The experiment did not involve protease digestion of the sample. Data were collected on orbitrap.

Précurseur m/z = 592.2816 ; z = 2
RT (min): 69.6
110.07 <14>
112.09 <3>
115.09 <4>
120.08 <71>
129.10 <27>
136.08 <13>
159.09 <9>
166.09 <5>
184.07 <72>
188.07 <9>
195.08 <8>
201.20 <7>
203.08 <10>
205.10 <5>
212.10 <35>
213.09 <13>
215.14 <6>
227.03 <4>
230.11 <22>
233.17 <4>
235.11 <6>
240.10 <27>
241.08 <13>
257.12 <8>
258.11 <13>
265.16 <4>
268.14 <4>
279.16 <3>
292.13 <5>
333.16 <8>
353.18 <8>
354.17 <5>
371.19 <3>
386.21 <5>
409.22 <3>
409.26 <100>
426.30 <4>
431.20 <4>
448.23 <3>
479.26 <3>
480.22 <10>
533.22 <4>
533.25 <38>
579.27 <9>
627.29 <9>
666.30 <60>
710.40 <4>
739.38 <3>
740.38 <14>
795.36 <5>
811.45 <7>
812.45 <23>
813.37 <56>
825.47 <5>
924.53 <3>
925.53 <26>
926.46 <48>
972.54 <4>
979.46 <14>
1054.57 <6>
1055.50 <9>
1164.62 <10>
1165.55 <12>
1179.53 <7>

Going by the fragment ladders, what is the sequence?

With a charge of 2+, the precursor at m/z 592.2816 amounts to 1182.549 Da as a neutral molecule.

We read the y series from the C-terminus, starting from water plus a proton (19.018):
y1 205.10: +186.08 = W
y2 292.13: +87.03 = S
y3 448.23: +156.10 = R
y4 579.27: +131.04 = M
y5 666.30: +87.03 = S
y6 813.37: +147.07 = F
y7 926.46: +113.09 = L/I
y8 1055.50: +129.04 = E
Subtract the last y ion from the whole peptide (MH+): 128.06 = Q

b-ion series, N-terminus onward, starting at 1.007 (a proton):
b2 258.11: +257.10 = a gap that may be A + W, or E + Q (this step gives no order)
b3 371.19: +113.08 = L/I
b? 979.46: +608.27 = an open gap
Step from the final b ion to the whole peptide (MH+ - H2O): 186.09 = W

With a calculated mass of 1182.549 Da, QELFSMRSW is the matched peptide. The steps do not tell L from I, so the letters chosen there are not shown by the ladders.

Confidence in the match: very high
Assignments: 112.09 is imm. R-NH3, 120.08 is imm. F, 159.09 is imm. W, 205.10 is y1, 230.11 is a2, 235.11 is int. FS, 240.10 is b2-H2O, 241.08 is b2-NH3, 258.11 is b2, 292.13 is y2, 353.18 is b3-H2O, 354.17 is b3-NH3, 371.19 is b3, 431.20 is y3-NH3, 448.23 is y3, 579.27 is y4, 666.30 is y5, 795.36 is y6-H2O, 813.37 is y6, 926.46 is y7, 979.46 is b8, 1055.50 is y8